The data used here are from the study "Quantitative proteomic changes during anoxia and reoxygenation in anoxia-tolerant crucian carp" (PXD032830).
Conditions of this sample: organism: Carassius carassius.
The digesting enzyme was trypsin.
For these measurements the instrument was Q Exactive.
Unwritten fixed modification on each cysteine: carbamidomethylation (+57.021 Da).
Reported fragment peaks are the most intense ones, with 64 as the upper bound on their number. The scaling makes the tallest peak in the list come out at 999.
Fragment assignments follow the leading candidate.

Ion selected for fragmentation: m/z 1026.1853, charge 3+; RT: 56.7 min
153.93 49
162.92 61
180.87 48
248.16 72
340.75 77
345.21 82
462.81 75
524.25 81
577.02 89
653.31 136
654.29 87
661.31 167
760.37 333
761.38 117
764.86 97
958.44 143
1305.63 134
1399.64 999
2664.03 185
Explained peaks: 1399.64 is y13, 760.37 is b7, 661.31 is b6, 958.44 is y9, 653.31 is b12-H2O^2, 1305.63 is b12-H2O, 345.21 is y3, 524.25 is b5, 248.16 is y2
Best hit: ALSDHHVYLEGTLLKPNMVTAGHSCPTK
ID confidence: 90%
Competing matches: n/a
Chemical formula: C134H214N38O41S2
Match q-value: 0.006
Observed mass: 3075.534 Da
Stretches of unproven order: A1-H5, Y8-K15, P16-V19, T20-C25, T27-K28